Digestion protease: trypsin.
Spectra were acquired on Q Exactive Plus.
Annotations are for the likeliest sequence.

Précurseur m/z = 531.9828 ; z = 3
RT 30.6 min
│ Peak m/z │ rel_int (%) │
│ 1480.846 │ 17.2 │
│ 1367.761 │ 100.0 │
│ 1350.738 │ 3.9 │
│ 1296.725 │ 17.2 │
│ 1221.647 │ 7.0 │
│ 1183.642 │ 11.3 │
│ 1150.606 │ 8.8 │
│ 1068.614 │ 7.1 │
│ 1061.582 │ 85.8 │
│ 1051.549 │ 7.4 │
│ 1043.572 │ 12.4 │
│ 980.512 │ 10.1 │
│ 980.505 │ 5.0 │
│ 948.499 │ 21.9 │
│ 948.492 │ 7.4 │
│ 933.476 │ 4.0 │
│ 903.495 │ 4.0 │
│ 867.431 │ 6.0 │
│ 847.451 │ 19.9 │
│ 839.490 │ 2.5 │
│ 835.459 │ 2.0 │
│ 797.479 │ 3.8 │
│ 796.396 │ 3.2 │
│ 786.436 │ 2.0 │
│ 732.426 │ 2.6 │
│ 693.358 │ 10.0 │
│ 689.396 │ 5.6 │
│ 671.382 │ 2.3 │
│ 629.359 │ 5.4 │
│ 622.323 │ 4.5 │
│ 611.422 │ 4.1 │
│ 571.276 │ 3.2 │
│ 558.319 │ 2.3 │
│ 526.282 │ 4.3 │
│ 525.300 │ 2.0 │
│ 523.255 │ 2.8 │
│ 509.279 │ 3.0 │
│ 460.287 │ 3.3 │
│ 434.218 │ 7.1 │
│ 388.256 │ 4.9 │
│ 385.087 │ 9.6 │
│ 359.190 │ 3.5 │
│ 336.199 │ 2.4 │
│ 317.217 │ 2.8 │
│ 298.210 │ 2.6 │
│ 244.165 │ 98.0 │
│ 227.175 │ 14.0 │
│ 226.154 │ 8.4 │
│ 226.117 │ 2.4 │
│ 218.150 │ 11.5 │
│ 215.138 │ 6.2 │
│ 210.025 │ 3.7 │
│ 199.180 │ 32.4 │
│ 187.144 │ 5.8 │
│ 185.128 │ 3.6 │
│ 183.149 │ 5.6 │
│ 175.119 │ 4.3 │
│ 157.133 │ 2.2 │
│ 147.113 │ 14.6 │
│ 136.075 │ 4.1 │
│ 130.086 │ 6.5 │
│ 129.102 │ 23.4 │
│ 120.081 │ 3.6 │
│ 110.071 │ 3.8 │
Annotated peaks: y1 +K at 147.113, y2 +A at 218.150, y3 +V at 317.217, y4 +A at 388.256, y10 at 1068.614, y11 +D at 1183.642, y12 +I at 1296.725, y13 +A at 1367.761, y14 +L at 1480.846, b2 +LL at 227.175, b3 +A at 298.210, y1-H2O at 129.102, y1-NH3 at 130.086, y13-NH3 at 1350.738, a2 at 199.180
Sequences that fit: {"LLAIDRDPQAIAVAK": "99%"}
Elemental formula: C71H124N20O21; Theoretical neutral mass: 1592.9250 Da; Share of listed intensity explained: 38%; Neutral mass: 1592.927 Da